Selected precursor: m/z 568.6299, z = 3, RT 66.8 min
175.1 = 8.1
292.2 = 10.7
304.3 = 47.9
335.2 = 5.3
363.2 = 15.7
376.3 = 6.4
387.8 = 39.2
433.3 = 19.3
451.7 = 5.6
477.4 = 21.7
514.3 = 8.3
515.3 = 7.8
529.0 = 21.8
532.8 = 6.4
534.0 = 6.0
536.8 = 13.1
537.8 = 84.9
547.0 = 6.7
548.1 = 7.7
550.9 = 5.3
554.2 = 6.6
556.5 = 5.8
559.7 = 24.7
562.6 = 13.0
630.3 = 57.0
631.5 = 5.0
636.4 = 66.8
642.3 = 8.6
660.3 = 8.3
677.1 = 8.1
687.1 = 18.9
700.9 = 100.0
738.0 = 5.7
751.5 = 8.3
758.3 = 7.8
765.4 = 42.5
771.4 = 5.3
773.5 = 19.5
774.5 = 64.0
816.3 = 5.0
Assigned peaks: 175.1 (y1), 304.3 (y2), 433.3 (y3), 514.3 (b7++), 537.8 (y8++), 548.1 (y4), 562.6 (p-H2O+++), 630.3 (b4), 631.5 (b4 isotope), 636.4 (b9++), 660.3 (y5-NH3), 677.1 (y5), 687.1 (y11++), 700.9 (b10++), 758.3 (b5), 765.4 (b11++), 816.3 (y6-NH3)
Candidates:
* [TMT6plex]-TIADQIREDEER [0.99]
Mods: a TMT 6/10/11-plex tag on the N-terminus | Formula: C67[13C]4H119N20[15N]O27 | Precursor mass error: -0.6 ppm | Cleavages seen: 8 of 11 | From protein: Uncharacterized protein (PAPYR_6618, A0ABQ8UHY6) | Position in protein: 322-333

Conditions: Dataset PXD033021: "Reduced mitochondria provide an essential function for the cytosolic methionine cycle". The biological material was derived from Paratrimastix pyriformis. Sample conditions: material: cells; tmt channels: differential centrifugation subcellular fractions (LOPIT). Proteins were cut into peptides with trypsin. Data were collected with CID fragmentation on Orbitrap Fusion. Fragment tolerance: 0.5 m/z.